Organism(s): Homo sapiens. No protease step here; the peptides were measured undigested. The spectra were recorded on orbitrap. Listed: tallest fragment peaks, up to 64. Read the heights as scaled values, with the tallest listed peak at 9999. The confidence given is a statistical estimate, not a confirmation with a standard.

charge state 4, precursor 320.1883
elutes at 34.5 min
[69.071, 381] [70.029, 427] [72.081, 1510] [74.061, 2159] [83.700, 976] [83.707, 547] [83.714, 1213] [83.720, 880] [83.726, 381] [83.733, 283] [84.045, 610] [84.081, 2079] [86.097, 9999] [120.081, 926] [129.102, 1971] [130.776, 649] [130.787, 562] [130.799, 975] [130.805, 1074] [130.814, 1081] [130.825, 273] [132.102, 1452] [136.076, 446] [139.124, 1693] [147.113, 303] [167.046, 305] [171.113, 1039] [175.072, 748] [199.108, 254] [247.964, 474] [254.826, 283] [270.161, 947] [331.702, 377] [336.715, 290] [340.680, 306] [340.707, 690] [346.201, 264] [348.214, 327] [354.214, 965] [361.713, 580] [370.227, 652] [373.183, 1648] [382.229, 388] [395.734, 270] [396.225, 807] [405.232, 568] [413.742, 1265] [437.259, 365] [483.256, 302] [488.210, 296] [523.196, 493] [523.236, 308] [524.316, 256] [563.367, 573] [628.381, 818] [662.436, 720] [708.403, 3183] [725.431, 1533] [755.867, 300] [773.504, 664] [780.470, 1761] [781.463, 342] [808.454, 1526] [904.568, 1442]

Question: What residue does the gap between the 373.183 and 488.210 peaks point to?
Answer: Here the gap is 115.027, a match for aspartate (D) with its residue mass of 115.027.

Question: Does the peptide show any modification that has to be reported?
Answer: No modification to report.

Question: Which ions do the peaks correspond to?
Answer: 147.113 [y1 +K], 74.061 [y1^2+], 563.367 [y4 +IRF], 662.436 [y5 +V], 373.183 [b3 +RTD], 488.210 [b4 +D], 129.102 [y1-H2O], 773.504 [y6-NH3], 72.081 [imm(V)], 84.081 [imm(K-NH3)], 86.097 [imm(L/I)], 120.081 [imm(F)]

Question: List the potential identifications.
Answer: RTDDKVIRFK (secure)

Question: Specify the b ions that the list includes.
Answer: b3 and b4.